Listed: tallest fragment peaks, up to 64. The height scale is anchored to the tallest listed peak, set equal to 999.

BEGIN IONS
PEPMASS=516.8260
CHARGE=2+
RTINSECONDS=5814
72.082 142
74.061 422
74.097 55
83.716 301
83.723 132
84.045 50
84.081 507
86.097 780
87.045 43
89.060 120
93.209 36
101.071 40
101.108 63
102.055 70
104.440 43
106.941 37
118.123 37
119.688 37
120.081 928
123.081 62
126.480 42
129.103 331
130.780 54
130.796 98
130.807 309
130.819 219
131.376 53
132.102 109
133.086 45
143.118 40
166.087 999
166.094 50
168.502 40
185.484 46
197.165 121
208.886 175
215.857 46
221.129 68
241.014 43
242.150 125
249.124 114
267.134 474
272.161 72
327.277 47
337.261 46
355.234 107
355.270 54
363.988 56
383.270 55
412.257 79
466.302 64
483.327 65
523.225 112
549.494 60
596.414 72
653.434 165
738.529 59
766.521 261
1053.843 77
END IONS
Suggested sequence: KIIQLGLTF [99%]
PTMs: none; Theoretical neutral mass: 1031.6379 Da; Explained intensity: 62%; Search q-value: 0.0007; Measured neutral mass: 1031.637 Da
Annotated peaks: y1 (166.087), y2 (267.134), b3 (355.270), b4 (483.327), b5 (596.414), b6 (653.434), b7 (766.521), y2-H2O (249.124), b3-H2O (337.261), b4-NH3 (466.302), a1 (101.108), a3 (327.277), IQ internal (242.150), GLT internal (272.161), IIQ internal (355.234), IQLG internal (412.257), Imm-T (74.061), Imm-Q-NH3 (84.045), Imm-K-NH3 (84.081), Imm-L/I (86.097), Imm-Q (101.071), Imm-F (120.081)

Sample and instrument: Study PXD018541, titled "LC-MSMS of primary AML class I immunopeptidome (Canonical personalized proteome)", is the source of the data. The sample originates from Homo sapiens. Conditions of this sample: material: leukemic blasts; clinical group: acute myeloid leukemia; extract: MHC class I peptides. The spectra come from peptides that were not subjected to protease digestion. Analysis was carried out on Q Exactive HF.